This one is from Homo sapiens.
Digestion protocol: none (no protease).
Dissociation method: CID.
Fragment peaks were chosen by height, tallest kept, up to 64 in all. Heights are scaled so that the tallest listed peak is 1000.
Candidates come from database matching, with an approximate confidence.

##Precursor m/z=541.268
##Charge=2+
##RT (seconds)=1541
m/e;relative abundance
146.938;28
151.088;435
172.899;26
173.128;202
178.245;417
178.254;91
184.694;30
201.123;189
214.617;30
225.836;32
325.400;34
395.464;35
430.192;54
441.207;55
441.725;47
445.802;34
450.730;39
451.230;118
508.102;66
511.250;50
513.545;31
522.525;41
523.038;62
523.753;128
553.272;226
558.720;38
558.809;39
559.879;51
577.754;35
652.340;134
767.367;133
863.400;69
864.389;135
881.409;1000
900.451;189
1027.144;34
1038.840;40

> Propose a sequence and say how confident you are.
TVNDVRNTY
Estimated probability: 99%

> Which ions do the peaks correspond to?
{"a2": 173.128, "b2": 201.123, "b4": 430.192, "y7^2": 441.207, "b8-H2O^2": 441.725, "b8^2": 450.730, "b5-H2O": 511.250, "y4": 553.272, "y5": 652.340, "y6": 767.367, "y7-H2O": 863.400, "y7-NH3": 864.389, "y7": 881.409, "b8": 900.451}

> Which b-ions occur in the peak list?
b2, b4 and b8.

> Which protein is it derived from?
Multimerin-1 (MMRN1, Q13201), residues 348 to 356.